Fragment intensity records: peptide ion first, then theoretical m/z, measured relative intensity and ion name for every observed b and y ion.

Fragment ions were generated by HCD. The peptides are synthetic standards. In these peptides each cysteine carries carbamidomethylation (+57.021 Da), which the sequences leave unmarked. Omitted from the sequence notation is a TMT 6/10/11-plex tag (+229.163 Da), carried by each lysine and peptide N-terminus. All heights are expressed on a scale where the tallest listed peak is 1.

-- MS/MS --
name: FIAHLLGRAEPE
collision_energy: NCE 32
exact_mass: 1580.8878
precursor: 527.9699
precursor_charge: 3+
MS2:
148.060 <0.030> = y1+; 245.113 <0.290> = y2+; 349.713 <0.900> = b4++; 377.239 <0.060> = b1+
406.255 <0.240> = b5++; 442.745 <0.030> = y8++; 462.797 <0.050> = b6++; 490.323 <0.140> = b2+
511.275 <0.080> = y9++; 561.360 <1.000> = b3+; 569.358 <0.030> = b8++; 604.877 <0.020> = b9++
658.315 <0.330> = y6+; 669.398 <0.400> = b10++; 698.419 <0.250> = b4+; 771.400 <0.810> = y7+
811.503 <0.020> = b5+; 884.484 <0.430> = y8+; 1021.543 <0.020> = y9+

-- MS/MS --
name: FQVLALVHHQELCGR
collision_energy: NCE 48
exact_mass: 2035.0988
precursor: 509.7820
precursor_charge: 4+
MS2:
175.119 <0.100> = y1+; 232.140 <0.070> = y2+; 377.239 <0.740> = b1+; 392.171 <0.080> = y3+
450.211 <0.060> = y7++; 505.297 <1.000> = b2+; 518.741 <0.010> = y8++; 604.366 <0.250> = b3+
634.298 <0.120> = y5+; 717.450 <0.050> = b4+; 762.356 <0.210> = y6+; 788.487 <0.020> = b5+
899.415 <0.180> = y7+; 1036.474 <0.040> = y8+

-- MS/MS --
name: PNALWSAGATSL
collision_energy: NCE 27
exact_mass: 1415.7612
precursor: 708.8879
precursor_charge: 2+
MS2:
132.102 <0.233> = y1+; 219.134 <0.605> = y2+; 320.182 <0.535> = y3+; 625.387 <0.838> = b4+
811.466 <0.930> = b5+; 898.498 <0.814> = b6+; 969.536 <0.488> = b7+; 1026.557 <0.465> = b8+
1097.594 <1.000> = b9+; 1198.642 <0.233> = b10+

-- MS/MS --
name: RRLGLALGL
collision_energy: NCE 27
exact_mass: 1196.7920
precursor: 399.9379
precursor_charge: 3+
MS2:
132.102 <0.330> = y1+; 189.123 <0.380> = y2+; 271.690 <0.010> = b2++; 302.207 <0.010> = y3+
328.232 <0.040> = b3++; 356.743 <0.010> = b4++; 413.285 <0.050> = b5++; 448.803 <0.630> = b6++
505.345 <0.550> = b7++; 533.856 <1.000> = b8++

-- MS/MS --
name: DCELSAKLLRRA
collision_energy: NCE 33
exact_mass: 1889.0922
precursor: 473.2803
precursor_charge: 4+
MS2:
246.156 <0.054> = y2+; 258.174 <0.021> = y4++; 314.716 <0.021> = y5++; 329.233 <0.021> = y6+++
345.197 <0.290> = b1+; 352.912 <0.043> = y7+++; 381.922 <0.065> = y8+++; 419.617 <1.000> = y9+++
462.631 <0.032> = y10+++; 493.345 <0.075> = y6++; 505.228 <0.538> = b2+; 515.341 <0.011> = y4+
515.975 <0.505> = y11+++; 528.864 <0.161> = y7++; 548.988 <0.108> = b10+++; 628.425 <0.011> = y5+
628.922 <0.075> = y9++; 631.844 <0.065> = b7++; 634.270 <0.807> = b3+; 693.443 <0.021> = y10++
744.928 <0.011> = b9++; 747.354 <0.086> = b4+; 773.458 <0.011> = y11++; 834.386 <0.021> = b5+

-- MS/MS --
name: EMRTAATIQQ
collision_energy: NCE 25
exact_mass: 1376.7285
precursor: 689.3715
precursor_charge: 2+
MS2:
147.076 <0.180> = y1+; 275.135 <0.170> = y2+; 359.213 <0.080> = b1+; 388.219 <0.040> = y3+
409.723 <0.020> = b5++; 445.242 <0.020> = b6++; 489.267 <0.010> = y4+; 490.253 <0.010> = b2+
495.766 <0.090> = b7++; 552.308 <0.160> = b8++; 616.337 <1.000> = b9++; 646.354 <0.020> = b3+
747.402 <0.020> = b4+; 818.439 <0.020> = b5+; 889.476 <0.030> = b6+; 990.524 <0.030> = b7+
1019.530 <0.040> = y9+; 1103.608 <0.150> = b8+; 1231.667 <0.110> = b9+

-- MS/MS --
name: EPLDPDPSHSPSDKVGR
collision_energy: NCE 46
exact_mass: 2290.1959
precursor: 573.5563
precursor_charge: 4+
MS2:
175.119 <0.140> = y1+; 232.140 <0.050> = y2+; 344.737 <0.280> = y4++; 359.213 <1.000> = b1+
402.250 <0.050> = y5++; 404.561 <0.070> = y9+++; 445.766 <0.050> = y6++; 456.266 <0.330> = b2+
465.923 <0.020> = y11+++; 494.293 <0.600> = y7++; 537.809 <0.540> = y8++; 569.350 <0.210> = b3+
606.338 <0.130> = y9++; 649.854 <0.160> = y10++; 684.377 <0.960> = b4+; 688.467 <0.130> = y4+
698.381 <0.150> = y11++; 803.494 <0.020> = y5+; 890.526 <0.030> = y6+; 896.456 <0.110> = b6+
987.578 <0.180> = y7+; 1074.610 <0.090> = y8+; 1211.669 <0.020> = y9+

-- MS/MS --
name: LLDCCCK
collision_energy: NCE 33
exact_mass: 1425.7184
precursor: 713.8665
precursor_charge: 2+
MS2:
343.254 <0.770> = b1+; 376.276 <0.260> = y1+; 428.687 <0.020> = y4++; 456.338 <0.370> = b2+
536.306 <0.190> = y2+; 571.365 <1.000> = b3+; 696.337 <0.190> = y3+; 731.396 <0.110> = b4+
856.368 <0.760> = y4+; 891.427 <0.060> = b5+; 971.395 <0.360> = y5+; 1051.457 <0.050> = b6+
1084.479 <0.390> = y6+

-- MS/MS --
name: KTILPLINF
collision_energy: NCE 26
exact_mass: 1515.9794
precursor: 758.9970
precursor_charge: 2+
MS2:
166.086 <0.020> = y1+; 280.129 <0.150> = y2+; 393.213 <0.050> = y3+; 457.826 <0.280> = b4++
506.352 <0.080> = b5++; 562.894 <0.640> = b6++; 587.428 <0.040> = b1+; 603.350 <0.320> = y5+
619.436 <1.000> = b7++; 676.458 <0.680> = b8++; 688.476 <0.020> = b2+; 716.434 <0.040> = y6+
801.560 <0.110> = b3+; 914.644 <0.610> = b4+; 1124.781 <0.220> = b6+; 1237.865 <0.260> = b7+